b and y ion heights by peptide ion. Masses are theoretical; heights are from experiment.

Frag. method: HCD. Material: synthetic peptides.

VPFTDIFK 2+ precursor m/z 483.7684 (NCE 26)
147.113 2 y1
197.128 4 b2
294.181 2 y2
344.197 1 b3
385.708 1 y6++
407.265 2 y3
434.234 100 y7++
445.245 1 b4
522.292 1 y4
560.271 1 b5
623.340 7 y5
673.356 1 b6
770.408 16 y6
820.424 1 b7
867.461 13 y7

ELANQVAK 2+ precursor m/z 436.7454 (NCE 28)
147.113 26 y1
218.150 18 y2
315.682 4 y6++
317.218 8 y3
372.224 5 y7++
445.277 10 y4
559.320 20 y5
630.357 100 y6
655.341 2 b6

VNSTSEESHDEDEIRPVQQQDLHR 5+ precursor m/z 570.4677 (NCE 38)
156.593 9 y2++
175.119 100 y1
213.135 8 y3++
214.119 43 b2
301.151 5 b3
312.178 29 y2
425.262 87 y3
462.736 5 y7++
540.289 58 y4
545.285 5 y13+++
560.797 7 y9++
638.847 14 y10++
668.347 31 y5
672.328 29 y16+++
695.389 34 y11++
701.339 20 y17+++
744.353 11 y18+++
759.910 22 y12++
787.367 11 y19+++
796.406 15 y6
816.378 29 y20+++
817.424 26 y13++
881.945 28 y14++
924.465 7 y7
939.459 60 y15++
1007.988 15 y16++
1051.504 15 y17++
1116.025 6 y18++
1120.586 13 y9

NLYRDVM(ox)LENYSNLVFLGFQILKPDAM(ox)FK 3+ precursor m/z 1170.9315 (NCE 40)
147.113 26 y1
228.134 44 b2
294.181 32 y2
391.198 11 b3
441.217 17 y3
454.718 30 b7++
511.260 21 b8++
512.254 40 y4
547.299 11 b4
575.782 26 b9++
632.803 30 b10++
662.326 38 b5
714.335 57 b11++
724.333 100 y6
761.394 44 b6
762.418 11 y13++
814.872 13 b13++
852.428 25 y7
871.414 59 b14++
908.429 65 b7
965.512 27 y8
1021.514 41 b8
1150.556 69 b9
1264.599 48 b10
1410.745 13 y12

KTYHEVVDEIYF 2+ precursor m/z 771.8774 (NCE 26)
166.086 14 y1
329.150 100 y2
442.234 3 y3
486.743 10 b8++
530.272 7 b4
551.264 89 b9++
607.806 85 b10++
659.315 6 b5
689.338 64 b11++
758.383 10 b6
857.452 11 b7
972.479 10 b8
1101.521 47 b9
1214.605 78 b10
1377.668 3 b11

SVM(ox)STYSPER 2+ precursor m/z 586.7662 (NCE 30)
175.119 20 y1
187.108 46 b2
334.143 39 b3
401.214 29 y3
421.175 3 b4
488.246 50 y4
493.716 72 y8++
651.310 75 y5
752.357 38 y6
839.389 100 y7
986.425 56 y8

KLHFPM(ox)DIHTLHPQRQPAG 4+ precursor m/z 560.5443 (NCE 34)
127.087 2 b3+++
147.076 8 y2
242.186 11 b2
244.129 12 y3
372.188 2 y4
377.204 100 y7++
379.245 12 b3
414.555 16 y11+++
443.218 9 b7++
445.733 12 y8++
452.249 16 y12+++
499.760 5 b8++
502.275 6 y9++
526.314 17 b4
528.289 14 y5
552.799 16 y10++
568.289 7 b9++
571.955 25 y15+++
618.813 9 b10++
620.977 9 y16+++
621.329 42 y11++
656.347 19 y6
666.664 10 y17+++
675.355 7 b11++
677.871 8 y12++
704.358 7 y18+++
735.384 14 y13++
743.885 6 b12++
753.400 79 y7
808.902 4 y14++
857.428 16 y15++
885.429 6 b7
890.459 17 y8
930.962 4 y16++
934.491 3 b15++
1003.543 6 y9
1104.591 4 y10

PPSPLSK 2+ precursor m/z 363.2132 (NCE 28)
147.113 11 y1
195.113 3 b2
222.644 1 y4++
234.145 14 y2
266.160 1 y5++
282.145 7 b3
314.687 35 y6++
347.229 2 y3
379.198 2 b4
444.282 36 y4
492.282 12 b5
531.314 16 y5
579.314 9 b6
628.366 100 y6

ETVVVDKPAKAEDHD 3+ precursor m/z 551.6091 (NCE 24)
134.045 2 y1
231.098 15 b2
271.104 5 y2
293.609 1 y5++
330.166 9 b3
357.656 1 y6++
386.131 2 y3
429.234 6 b4
441.701 7 y8++
505.749 26 y9++
515.173 1 y4
528.303 1 b5
563.262 39 y10++
586.210 7 y5
612.796 100 y11++
662.331 90 y12++
711.865 61 y13++
714.305 2 y6
760.391 1 b14++
762.389 5 y14++
785.342 1 y7
882.395 9 y8
1010.490 1 y9

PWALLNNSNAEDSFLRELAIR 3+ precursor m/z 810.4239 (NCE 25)
175.119 5 y1
284.139 80 b2
355.176 67 b3
468.261 46 b4
472.324 3 y4
552.830 17 y9++
581.345 26 b5
610.343 6 y10++
674.865 2 y11++
695.388 11 b6
710.383 3 y12++
767.405 12 y13++
867.942 30 y15++
924.964 93 y16++
979.474 2 b17++
981.506 81 y17++
1038.048 52 y18++
1073.566 100 y19++
1104.652 2 y9
1166.606 10 y20++

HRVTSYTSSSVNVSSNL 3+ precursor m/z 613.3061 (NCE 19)
132.102 15 y1
246.145 22 y2
333.177 13 y3
420.209 13 y4
466.733 5 b8++
510.249 4 b9++
553.765 8 b10++
603.299 16 b11++
660.321 59 b12++
709.855 100 b13++
744.379 16 b6
753.371 58 b14++
796.887 28 b15++
853.908 54 b16++

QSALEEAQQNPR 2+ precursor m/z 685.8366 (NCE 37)
175.119 12 y1
216.098 42 b2
272.172 61 y2
287.135 42 b3
386.215 25 y3
400.219 4 b4
514.273 32 y4
529.262 1 b5
642.332 41 y5
713.369 88 y6
729.341 1 b7
842.411 100 y7
857.400 1 b8
971.454 99 y8
1084.538 44 y9
1155.575 43 y10
1242.607 15 y11

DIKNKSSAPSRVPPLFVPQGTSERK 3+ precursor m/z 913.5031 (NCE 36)
147.113 2 y1
229.118 6 b2
303.214 12 y2
357.213 7 b3
403.212 2 y7++
451.738 36 y8++
471.256 25 b4
501.272 3 y9++
519.289 4 y4
592.823 9 b11++
599.351 6 b5
620.336 4 y5
642.357 5 b12++
677.358 18 y6
679.875 1 y12++
686.383 5 b6
690.883 6 b13++
728.401 21 y13++
739.410 3 b14++
795.952 7 b15++
805.416 11 y7
844.452 5 b8
855.986 6 y15++
869.486 13 b16++
899.502 4 y16++
902.469 100 y8
919.020 9 b17++
948.029 23 y17++
983.547 16 y18++
1001.537 10 y9
1027.063 30 y19++
1070.579 92 y20++
1110.610 2 b21++
1134.627 34 y21++
1148.606 8 y10
1184.638 2 b11
1191.648 46 y22++
1255.696 10 y23++
1261.690 3 y11
1283.707 2 b12
1358.743 6 y12
1455.795 6 y13